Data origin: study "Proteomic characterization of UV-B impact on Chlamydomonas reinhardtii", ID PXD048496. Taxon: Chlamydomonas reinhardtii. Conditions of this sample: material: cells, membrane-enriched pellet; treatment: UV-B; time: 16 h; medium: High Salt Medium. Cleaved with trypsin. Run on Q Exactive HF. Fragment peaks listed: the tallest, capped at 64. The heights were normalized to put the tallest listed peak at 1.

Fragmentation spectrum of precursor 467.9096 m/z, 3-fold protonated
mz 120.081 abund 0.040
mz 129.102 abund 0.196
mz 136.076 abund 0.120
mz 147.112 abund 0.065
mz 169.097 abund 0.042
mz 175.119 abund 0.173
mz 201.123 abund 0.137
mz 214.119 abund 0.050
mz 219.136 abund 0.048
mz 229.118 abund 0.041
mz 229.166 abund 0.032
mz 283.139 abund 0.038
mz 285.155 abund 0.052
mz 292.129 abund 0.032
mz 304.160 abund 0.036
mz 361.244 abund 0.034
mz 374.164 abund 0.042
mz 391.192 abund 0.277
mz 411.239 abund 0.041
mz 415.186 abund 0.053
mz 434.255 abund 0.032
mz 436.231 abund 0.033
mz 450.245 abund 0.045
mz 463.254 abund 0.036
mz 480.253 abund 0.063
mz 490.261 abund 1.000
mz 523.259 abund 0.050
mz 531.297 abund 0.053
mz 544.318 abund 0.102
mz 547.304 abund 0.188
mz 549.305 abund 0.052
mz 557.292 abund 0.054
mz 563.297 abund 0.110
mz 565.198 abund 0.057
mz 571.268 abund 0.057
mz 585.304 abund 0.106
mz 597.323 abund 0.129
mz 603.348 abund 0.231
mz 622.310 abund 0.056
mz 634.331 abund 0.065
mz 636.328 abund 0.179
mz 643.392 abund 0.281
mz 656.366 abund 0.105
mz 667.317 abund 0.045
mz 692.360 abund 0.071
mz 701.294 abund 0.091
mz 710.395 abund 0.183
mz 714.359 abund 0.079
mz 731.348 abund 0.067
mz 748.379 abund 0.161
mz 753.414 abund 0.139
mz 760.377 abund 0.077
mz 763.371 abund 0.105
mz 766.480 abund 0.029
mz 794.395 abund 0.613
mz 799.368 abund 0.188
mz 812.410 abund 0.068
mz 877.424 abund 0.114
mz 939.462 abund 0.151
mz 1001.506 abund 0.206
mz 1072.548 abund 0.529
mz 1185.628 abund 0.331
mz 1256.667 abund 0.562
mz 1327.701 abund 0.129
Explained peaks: y1 +R at 175.119, y2 +E at 304.160, y3 +S at 391.192, y4 +V at 490.261, y5 +I at 603.348, y6 +C[Carbamidomethyl] at 763.371, y7 +N at 877.424, y9++ +PA at 523.259, b2 +DI at 229.118, b7 at 799.368, y3-NH3 at 374.164, b6-NH3 at 622.310, a2 at 201.123, internal-PAN at 283.139
Interpretation: DIKPANC[Carbamidomethyl]IVSER
Reliability: 0.99
Elemental formula: C58H100N18O20S | Error: -0.9 ppm | Explained intensity: 29% | Bond coverage: 9 of 11 | Order not shown by the fragments: D1-I2, P4-A5